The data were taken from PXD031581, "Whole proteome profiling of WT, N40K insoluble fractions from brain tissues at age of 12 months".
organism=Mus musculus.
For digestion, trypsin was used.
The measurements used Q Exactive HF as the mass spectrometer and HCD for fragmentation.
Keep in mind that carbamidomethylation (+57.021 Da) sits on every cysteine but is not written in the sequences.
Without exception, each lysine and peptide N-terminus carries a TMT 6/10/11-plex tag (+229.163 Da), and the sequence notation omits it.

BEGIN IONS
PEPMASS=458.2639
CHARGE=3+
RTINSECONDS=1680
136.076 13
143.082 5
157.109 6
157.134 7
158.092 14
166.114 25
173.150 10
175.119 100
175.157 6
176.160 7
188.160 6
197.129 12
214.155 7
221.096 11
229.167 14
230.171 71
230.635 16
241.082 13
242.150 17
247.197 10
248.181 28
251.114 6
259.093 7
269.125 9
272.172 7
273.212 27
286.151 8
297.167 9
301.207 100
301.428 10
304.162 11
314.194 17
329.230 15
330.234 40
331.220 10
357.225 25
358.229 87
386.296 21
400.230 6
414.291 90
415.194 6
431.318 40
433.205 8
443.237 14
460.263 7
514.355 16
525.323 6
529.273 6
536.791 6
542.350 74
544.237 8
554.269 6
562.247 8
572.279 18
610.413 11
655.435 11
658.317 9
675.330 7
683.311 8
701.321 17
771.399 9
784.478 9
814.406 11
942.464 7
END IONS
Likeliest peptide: ALQLEEERR [99%]
Chemical formula: C55[13C]4H102N17[15N]O19 | Error: +1.9 ppm | Intensity explained: 62% | Cleavages seen: 8 of 8 | From protein: Ezrin (Ezr, P26040) | Species: Mus musculus | Observed mass: 1371.770 Da
Annotated peaks:
175.119	y1
331.220	y2
166.114	y2++
460.263	y3
230.635	y3++
536.791	y8++
301.207	b1
414.291	b2
542.350	b3
655.435	b4
784.478	b5
157.109	y1-H2O
158.092	y1-NH3
314.194	y2-NH3
443.237	y3-NH3
572.279	y4-NH3
286.151	y4-H2O++
701.321	y5-NH3
814.406	y6-NH3
942.464	y7-NH3
525.323	b3-NH3
273.212	a1
386.296	a2
514.355	a3
214.155	int. LQ-CO
241.082	int. EE-H2O
242.150	int. LQ
259.093	int. EE
415.194	int. EER
544.237	int. EEER
230.171	whole tag